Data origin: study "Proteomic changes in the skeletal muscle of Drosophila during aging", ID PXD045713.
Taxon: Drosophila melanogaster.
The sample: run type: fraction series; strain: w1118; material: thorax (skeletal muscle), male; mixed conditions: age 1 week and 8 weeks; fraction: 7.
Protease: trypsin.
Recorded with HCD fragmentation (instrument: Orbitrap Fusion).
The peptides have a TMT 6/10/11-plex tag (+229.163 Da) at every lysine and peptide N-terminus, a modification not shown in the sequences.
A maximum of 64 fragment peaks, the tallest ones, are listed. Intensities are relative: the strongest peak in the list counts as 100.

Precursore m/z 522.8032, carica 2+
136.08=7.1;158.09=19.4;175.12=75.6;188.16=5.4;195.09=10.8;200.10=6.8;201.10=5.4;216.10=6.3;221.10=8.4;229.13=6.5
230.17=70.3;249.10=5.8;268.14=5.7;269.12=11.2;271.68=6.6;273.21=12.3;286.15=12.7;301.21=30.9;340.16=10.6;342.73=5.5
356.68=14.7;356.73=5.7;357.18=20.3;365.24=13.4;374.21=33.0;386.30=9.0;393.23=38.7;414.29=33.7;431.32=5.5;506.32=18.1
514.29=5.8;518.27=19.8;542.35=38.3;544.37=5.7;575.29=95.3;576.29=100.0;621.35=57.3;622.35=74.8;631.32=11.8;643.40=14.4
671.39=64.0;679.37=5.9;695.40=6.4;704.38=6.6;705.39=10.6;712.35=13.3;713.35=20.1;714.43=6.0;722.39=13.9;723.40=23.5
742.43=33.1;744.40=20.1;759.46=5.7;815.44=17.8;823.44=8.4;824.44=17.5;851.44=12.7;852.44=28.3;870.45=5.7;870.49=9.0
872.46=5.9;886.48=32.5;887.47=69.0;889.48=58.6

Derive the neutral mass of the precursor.
M = (m/z − 1.00728) × 2 = 1043.592 Da.

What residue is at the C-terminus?
Arginine [R].

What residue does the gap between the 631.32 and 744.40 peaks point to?
Observed difference: 113.08. Matching residue: leucine or isoleucine (L/I). Residue mass: 113.08.

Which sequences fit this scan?
AIQEAQR (confidence 99%)

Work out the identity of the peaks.
175.12 (y1); 230.17 (intact tag); 671.39 (b4); 542.35 (b3); 414.29 (b2); 742.43 (b5); 374.21 (y3); 301.21 (b1); 744.40 (y6); 158.09 (y1-NH3); 643.40 (a4); 286.15 (y2-NH3); 273.21 (a1); 631.32 (y5); 386.30 (a2); 870.49 (b6); 714.43 (a5); 514.29 (parent-NH3++)
Probable co-eluting peptide: YIDTEHGGSQAR [z=3] - 506.32 (b2); 518.27 (y5); 575.29 (y6); 621.35 (b3); 712.35 (y7); 722.39 (b4); 851.44 (b5)